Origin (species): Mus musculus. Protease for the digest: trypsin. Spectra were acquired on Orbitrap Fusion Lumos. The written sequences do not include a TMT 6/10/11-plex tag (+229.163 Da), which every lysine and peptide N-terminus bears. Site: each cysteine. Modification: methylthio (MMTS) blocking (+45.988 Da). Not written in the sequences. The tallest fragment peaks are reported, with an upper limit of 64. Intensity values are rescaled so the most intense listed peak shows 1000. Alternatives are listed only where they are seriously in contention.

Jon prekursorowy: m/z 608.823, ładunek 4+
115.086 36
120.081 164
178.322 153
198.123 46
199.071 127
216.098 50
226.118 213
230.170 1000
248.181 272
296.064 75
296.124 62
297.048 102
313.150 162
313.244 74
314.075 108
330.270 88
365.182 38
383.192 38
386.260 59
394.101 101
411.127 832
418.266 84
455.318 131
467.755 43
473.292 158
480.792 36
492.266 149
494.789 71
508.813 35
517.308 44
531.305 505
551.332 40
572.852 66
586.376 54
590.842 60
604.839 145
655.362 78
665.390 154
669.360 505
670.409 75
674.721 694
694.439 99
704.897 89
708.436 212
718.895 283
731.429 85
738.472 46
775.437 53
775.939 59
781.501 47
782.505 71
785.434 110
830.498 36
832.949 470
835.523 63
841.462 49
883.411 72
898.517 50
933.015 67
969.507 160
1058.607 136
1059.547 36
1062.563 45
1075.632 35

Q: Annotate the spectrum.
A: immonium F 120.081, int PQ-CO 198.123, y2-H3PO4 216.098, int PQ 226.118, intact tag 230.170, y2-H2O 296.064, y2-NH3 297.048, y3-H3PO4 313.150, y2 314.075, y3-NH3 394.101, y3 411.127, int PK 455.318, int DK 473.292, b2 492.266, b5++ 531.305, int IDK 586.376, b6++ 604.839, b7++ 669.360, y4-H3PO4 670.409, b11+++ 674.721, b8++ 718.895, int PKFE 731.429, b9++ 775.437, b9++ isotope 775.939, y5-H3PO4 785.434, int PKFEV 830.498, b10++ 832.949, y5 883.411, y6-H3PO4 898.517

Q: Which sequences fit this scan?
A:
#1 FDDPKFEVIDKPQS[Phospho] | secure, 99%

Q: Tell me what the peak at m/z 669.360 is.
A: m/z 669.360 = b7++; the first 7 residues (FDDPKFE), charge 2+.

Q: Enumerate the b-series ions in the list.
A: b2, b5, b6, b7, b8, b9, b10 and b11.